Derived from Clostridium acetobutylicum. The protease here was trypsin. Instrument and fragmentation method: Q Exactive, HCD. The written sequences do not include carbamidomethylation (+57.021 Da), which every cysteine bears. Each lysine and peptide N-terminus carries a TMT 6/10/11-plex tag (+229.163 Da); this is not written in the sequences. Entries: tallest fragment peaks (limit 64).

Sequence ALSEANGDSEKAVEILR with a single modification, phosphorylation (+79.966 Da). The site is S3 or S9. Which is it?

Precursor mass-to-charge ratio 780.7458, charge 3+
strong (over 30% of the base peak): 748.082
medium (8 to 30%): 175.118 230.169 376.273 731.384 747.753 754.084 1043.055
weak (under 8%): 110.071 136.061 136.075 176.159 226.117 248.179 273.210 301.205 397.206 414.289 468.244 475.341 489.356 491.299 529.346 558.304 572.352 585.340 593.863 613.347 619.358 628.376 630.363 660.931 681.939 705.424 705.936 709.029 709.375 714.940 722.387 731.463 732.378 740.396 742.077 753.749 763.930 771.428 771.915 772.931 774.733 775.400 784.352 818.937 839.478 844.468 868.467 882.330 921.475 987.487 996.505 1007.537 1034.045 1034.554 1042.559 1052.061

The modification is on S9: ALSEANGDS[Phospho]EKAVEILR. With the modification on S9 there is a fit to b4 at 630.363 and b8 at 987.487; with it on S3 there is not.

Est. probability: 99%
Peak identities: 748.08 precursor-H3PO4+++ | 230.17 intact tag | 175.12 y1 | 987.49 b8 | 921.48 b14-H3PO4++ | 771.43 y12-H3PO4++ | 593.86 y8++ | 1034.55 b16-H3PO4++ | 628.38 y9-H3PO4++ | 529.35 y7++ | 630.36 b4 | 774.73 precursor-H2O+++ | 414.29 b2 | 301.21 b1 | 273.21 a1